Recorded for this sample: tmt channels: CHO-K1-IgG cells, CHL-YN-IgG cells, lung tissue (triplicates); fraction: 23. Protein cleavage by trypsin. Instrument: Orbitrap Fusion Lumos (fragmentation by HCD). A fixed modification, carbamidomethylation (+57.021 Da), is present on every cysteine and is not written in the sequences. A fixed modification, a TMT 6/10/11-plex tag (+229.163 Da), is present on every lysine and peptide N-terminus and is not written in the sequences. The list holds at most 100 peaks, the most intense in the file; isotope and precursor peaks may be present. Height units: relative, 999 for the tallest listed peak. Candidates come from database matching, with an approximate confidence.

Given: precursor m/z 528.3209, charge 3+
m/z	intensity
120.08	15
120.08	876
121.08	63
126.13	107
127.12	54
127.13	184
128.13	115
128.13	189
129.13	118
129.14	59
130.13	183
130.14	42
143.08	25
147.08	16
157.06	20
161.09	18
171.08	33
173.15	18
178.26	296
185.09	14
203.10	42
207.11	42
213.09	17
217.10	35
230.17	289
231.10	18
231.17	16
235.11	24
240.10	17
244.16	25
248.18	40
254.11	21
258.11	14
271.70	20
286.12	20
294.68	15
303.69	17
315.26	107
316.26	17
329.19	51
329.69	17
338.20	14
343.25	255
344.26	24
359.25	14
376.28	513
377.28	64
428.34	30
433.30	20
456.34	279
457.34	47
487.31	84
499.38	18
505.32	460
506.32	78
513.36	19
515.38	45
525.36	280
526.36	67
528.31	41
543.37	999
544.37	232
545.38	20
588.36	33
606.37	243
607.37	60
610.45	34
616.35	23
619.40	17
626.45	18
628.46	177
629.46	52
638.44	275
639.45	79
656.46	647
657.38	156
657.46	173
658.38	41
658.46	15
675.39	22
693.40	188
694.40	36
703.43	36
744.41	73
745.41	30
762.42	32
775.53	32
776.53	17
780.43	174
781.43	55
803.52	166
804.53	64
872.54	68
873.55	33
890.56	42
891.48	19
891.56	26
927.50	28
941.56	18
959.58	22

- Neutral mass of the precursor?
  Take the m/z, subtract 1.00728, multiply what remains by 3, and you get 1581.941 Da.

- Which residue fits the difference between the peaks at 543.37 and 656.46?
  Between the peaks lies a gap of 113.09, matching leucine or isoleucine (L/I), for which the residue mass is 113.08.

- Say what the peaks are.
  y1+ (376.28); y2+ (505.32); y3+ (606.37); y3++ (303.69); y4+ (693.40); y5+ (780.43); y6+ (927.50); b1+ (343.25); b2+ (456.34); b3+ (543.37); b4+ (656.46); b5+ (803.52); b6+ (890.56); y1-NH3+ (359.25); y2-H2O+ (487.31); y2-H2O++ (244.16); y3-H2O+ (588.36); y3-H2O++ (294.68); y4-H2O+ (675.39); y4-H2O++ (338.20); y5-H2O+ (762.42); b3-H2O+ (525.36); b4-H2O+ (638.44); b6-H2O+ (872.54); b7-H2O+ (959.58); a1+ (315.26); a2+ (428.34); a3+ (515.38); a4+ (628.46); a5+ (775.53); internal-TE-CO (203.10); internal-FS-CO (207.11); internal-TE-H2O (213.09); internal-FS-H2O (217.10); internal-TE (231.10); internal-FS (235.11); immonium F (120.08); tag ion (230.17); reporter ion (126.13); reporter ion (127.12); reporter ion (127.13); reporter ion (128.13); reporter ion (128.13); reporter ion (129.13); reporter ion (129.14); reporter ion (130.13); reporter ion (130.14); immonium F 13C (121.08); tag ion 13C (231.17); a1+ 13C (316.26); b1+ 13C (344.26); y1+ 13C (377.28); b2+ 13C (457.34); y2+ 13C (506.32); b3-H2O+ 13C (526.36); b3+ 13C (544.37); b3+ 13C2 (545.38); y3+ 13C (607.37); a4+ 13C (629.46); b4-H2O+ 13C (639.45); b4+ 13C (657.46); b4+ 13C2 (658.46); y4+ 13C (694.40); a5+ 13C (776.53); y5+ 13C (781.43); b5+ 13C (804.53); b6-H2O+ 13C (873.55); b6+ 13C (891.56)

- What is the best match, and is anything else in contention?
    IISIFSSTEK, 0.99